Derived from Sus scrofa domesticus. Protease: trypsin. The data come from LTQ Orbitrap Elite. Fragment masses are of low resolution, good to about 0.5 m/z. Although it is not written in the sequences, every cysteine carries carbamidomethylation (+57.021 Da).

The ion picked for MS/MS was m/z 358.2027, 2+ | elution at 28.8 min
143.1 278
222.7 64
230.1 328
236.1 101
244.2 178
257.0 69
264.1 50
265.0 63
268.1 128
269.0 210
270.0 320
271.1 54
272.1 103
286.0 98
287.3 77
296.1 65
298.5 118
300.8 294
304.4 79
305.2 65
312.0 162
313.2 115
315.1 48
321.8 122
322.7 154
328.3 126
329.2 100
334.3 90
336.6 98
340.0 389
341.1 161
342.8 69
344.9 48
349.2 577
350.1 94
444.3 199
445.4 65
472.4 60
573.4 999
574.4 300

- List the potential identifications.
  AAESLPK - 90%

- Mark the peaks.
  143.1	b2
222.7	y4^2
244.2	y2 or a3
272.1	b3
322.7	y6^2
349.2	precursor-H2O^2
444.3	y4
445.4	y4 M+1
472.4	b5
573.4	y5
574.4	y5 M+1

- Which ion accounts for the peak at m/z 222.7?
  The identity of the m/z 222.7 peak is y4^2: the last 4 residues (SLPK), charge 2+.

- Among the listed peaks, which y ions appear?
  y4, y5 and y6.